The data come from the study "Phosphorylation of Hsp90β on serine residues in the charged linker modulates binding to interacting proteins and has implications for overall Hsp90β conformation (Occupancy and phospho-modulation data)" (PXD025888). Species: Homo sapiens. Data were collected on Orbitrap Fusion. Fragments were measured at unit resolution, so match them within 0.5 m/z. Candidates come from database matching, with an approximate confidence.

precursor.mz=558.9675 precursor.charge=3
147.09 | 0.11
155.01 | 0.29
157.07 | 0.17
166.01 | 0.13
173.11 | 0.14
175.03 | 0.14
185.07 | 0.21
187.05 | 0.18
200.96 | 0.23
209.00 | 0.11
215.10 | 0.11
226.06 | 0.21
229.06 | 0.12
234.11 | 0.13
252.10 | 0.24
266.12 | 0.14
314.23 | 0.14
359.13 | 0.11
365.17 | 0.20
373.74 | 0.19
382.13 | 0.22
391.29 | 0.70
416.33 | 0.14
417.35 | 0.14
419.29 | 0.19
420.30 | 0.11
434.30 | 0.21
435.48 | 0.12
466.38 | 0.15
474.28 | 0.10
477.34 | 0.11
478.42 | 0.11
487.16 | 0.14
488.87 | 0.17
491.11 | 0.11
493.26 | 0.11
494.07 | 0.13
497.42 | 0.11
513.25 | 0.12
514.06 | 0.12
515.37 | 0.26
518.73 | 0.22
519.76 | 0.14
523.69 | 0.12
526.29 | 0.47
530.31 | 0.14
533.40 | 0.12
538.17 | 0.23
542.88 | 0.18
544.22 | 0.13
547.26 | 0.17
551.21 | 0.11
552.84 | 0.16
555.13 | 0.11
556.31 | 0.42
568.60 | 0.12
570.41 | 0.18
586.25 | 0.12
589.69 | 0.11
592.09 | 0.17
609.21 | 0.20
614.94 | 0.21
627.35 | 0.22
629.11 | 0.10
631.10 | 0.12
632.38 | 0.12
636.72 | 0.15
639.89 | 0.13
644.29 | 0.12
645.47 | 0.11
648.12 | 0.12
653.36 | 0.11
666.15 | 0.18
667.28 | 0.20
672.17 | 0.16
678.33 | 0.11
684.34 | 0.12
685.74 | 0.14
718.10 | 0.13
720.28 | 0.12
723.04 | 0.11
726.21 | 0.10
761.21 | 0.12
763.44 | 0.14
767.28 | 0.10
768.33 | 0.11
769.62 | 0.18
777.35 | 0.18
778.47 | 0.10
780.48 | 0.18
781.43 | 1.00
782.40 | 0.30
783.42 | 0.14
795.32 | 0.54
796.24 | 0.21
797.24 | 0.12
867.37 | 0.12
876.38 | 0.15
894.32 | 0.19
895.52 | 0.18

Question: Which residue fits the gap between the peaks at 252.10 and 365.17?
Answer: Between the peaks lies a gap of 113.07, matching leucine or isoleucine (L/I), for which the residue mass is 113.08.

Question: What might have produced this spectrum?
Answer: K(+8.01)DLEDGEVPQHAGK(+8.01)K(+8.01)
Reliability: very strong

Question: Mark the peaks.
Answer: 781.43: y7; 391.29: y7(2+); 795.32: b7; 556.31: y5; 782.40: y7 iso1; 155.01: y1; 252.10: b2; 796.24: b7 iso1; 609.21: b5; 365.17: b3; 419.29: y4; 894.32: b8; 234.11: b2-H2O; 684.34: y6

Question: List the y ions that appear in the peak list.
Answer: y1, y4, y5, y6 and y7.

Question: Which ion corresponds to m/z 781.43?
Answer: The annotation at m/z 781.43 is y7, which stands for the last 7 residues (PQHAGKK), charge 1+.